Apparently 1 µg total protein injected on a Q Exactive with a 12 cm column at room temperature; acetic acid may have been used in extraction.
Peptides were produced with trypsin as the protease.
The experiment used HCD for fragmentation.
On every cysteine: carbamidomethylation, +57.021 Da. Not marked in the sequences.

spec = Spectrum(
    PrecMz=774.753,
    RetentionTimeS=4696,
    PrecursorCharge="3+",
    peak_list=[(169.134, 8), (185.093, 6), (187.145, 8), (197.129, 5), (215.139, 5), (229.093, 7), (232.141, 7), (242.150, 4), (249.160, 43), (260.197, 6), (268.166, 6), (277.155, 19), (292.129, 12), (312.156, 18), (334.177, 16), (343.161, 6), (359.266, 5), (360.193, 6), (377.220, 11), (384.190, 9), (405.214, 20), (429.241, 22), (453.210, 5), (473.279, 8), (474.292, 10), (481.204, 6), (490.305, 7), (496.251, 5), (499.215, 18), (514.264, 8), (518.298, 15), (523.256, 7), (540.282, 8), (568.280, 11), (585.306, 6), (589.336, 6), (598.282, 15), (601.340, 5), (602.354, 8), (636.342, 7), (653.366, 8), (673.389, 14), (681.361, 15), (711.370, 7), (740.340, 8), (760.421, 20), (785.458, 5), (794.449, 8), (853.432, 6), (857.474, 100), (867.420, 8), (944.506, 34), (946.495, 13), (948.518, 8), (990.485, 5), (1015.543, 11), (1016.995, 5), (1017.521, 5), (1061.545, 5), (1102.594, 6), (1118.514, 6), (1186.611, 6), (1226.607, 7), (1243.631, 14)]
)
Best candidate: YLGAYLLATLGGNASPSAQDVLK [99%]
PTMs: none | Formula: C105H168N26O33 | Calculated mass: 2321.2267 Da | Matched intensity: 72% | Bonds covered: 17 of 22 | Observed mass: 2321.237 Da
Ion assignments: internal-SP = 185.093; internal-TL-CO = 187.145; internal-TL-H2O = 197.129; internal-TL = 215.139; internal-GGN = 229.093; internal-LGA = 242.150; a2 = 249.160; y2 = 260.197; b2 = 277.155; internal-GAY = 292.129; b3 = 334.177; internal-QDV = 343.161; y3 = 359.266; a4 = 377.220; internal-PSAQ = 384.190; b4 = 405.214; y8 2+ = 429.241; y4 = 474.292; internal-PSAQD = 499.215; a5 = 540.282; b5 = 568.280; internal-PSAQDV = 598.282; y5 = 602.354; a6 = 653.366; y6 = 673.389; b6 = 681.361; y7 = 760.421; b7 = 794.449; y8 = 857.474; y9 = 944.506; b9-H2O = 948.518; y10 = 1015.543; y12 = 1186.611; y13-NH3 = 1226.607; y13 = 1243.631